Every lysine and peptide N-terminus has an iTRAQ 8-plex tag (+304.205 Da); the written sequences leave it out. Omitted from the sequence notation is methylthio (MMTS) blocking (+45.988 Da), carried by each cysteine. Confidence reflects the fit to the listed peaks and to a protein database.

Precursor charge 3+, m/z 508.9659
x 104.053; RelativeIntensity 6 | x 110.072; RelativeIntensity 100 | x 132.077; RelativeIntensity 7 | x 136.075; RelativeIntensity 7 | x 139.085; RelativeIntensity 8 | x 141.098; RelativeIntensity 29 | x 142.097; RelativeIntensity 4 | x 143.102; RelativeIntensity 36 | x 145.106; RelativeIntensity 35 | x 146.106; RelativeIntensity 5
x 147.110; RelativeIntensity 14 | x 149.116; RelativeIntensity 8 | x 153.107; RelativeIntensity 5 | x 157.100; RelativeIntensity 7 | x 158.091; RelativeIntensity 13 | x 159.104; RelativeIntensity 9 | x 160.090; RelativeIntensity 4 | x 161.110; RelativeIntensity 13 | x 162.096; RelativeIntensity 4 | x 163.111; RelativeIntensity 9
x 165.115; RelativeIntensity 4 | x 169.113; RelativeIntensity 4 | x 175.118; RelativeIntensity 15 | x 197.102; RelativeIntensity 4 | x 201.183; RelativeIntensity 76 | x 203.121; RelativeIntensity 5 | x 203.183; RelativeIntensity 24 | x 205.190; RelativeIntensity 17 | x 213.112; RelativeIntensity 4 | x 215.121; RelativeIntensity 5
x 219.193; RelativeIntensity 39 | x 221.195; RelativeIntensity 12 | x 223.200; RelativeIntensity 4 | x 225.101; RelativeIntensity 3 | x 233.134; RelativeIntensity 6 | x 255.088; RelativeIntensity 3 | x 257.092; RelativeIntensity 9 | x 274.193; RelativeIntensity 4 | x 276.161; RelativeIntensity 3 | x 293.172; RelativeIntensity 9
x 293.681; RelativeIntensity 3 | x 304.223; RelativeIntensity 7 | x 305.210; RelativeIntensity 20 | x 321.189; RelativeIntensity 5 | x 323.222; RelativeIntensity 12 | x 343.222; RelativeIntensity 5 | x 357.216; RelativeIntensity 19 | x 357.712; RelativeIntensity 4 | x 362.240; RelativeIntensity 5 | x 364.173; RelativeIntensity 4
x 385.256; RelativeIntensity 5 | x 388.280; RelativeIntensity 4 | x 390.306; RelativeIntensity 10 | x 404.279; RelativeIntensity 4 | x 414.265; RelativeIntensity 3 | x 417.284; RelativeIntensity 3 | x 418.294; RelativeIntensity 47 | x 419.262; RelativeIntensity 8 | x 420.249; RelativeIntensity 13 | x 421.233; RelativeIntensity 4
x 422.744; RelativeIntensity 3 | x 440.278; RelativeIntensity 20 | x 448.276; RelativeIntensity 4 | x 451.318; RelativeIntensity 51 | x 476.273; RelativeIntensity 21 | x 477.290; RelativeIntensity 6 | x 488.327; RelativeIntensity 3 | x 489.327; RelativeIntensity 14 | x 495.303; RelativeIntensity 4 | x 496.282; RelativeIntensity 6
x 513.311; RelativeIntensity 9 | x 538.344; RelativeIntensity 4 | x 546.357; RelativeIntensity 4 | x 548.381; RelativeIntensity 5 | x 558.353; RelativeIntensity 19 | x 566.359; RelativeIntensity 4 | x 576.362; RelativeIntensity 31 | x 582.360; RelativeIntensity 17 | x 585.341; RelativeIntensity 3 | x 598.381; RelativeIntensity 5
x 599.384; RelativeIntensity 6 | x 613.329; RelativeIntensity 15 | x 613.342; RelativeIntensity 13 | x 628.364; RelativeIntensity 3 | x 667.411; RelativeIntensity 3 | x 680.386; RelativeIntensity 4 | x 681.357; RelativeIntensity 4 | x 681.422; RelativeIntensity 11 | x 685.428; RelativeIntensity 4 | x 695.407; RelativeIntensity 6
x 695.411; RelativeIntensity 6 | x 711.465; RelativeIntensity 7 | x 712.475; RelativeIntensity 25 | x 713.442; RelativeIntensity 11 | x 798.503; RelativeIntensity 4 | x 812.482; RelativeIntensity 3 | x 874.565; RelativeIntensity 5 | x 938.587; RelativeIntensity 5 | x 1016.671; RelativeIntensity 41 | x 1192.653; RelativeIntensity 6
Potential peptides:
#1 LASHMVMK	99%
PTMs: only the fixed ones; Chemical formula: C53[13C]14H117N17[15N]2O16S2; Error: -1.2 ppm; Backbone bonds with an ion: 7 of 7; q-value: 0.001; From protein: Apolipoprotein L2 (APOL2, Q9BQE5); Order taken from the database: none
Ions assigned: 104.05 -> M immonium, 110.07 -> H immonium, 357.22 -> b4++, 390.31 -> a1+, 418.29 -> b1+, 422.74 -> b5++, 451.32 -> y1+, 489.33 -> b2+, 548.38 -> a3+, 558.35 -> b3-H2O+, 576.36 -> b3+, 582.36 -> y2+, 681.42 -> y3+, 695.41 -> b4-H2O+, 812.48 -> y4+

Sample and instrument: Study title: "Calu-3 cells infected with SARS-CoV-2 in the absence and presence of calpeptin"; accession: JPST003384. Source species: Homo sapiens. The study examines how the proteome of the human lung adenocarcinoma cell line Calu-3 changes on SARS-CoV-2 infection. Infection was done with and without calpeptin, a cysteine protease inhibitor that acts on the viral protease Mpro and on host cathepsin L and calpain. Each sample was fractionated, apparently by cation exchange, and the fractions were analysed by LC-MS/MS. Protease used: trypsin. Instrument used: TripleTOF 5600.